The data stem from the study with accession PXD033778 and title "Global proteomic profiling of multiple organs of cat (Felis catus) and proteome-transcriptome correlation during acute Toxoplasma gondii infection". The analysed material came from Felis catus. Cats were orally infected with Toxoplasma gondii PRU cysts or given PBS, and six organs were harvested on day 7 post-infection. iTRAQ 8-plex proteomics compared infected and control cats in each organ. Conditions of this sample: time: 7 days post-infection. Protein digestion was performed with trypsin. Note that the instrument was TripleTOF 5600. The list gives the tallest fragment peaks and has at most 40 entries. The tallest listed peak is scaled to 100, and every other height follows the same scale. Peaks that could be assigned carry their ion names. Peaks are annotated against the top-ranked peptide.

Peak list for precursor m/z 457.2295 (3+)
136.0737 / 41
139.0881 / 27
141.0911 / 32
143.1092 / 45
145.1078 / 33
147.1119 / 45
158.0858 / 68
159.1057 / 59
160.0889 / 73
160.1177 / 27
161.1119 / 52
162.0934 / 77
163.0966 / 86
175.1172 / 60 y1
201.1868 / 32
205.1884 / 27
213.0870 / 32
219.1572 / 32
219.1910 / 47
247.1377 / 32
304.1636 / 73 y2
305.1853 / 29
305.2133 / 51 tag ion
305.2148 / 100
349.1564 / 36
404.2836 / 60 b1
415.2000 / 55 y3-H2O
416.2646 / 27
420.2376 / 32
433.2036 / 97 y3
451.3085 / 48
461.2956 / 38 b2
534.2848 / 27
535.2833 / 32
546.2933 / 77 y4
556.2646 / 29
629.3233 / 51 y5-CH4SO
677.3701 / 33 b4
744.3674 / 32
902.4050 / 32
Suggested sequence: (itraq8)-VGTDM(ox)LEER 0.99
Molecular formula: C49[13C]7H96N15[15N]O21S
Intensity explained: 32%
Cleavages seen: 7 of 8
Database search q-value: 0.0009
Order taken from the database: T3-D4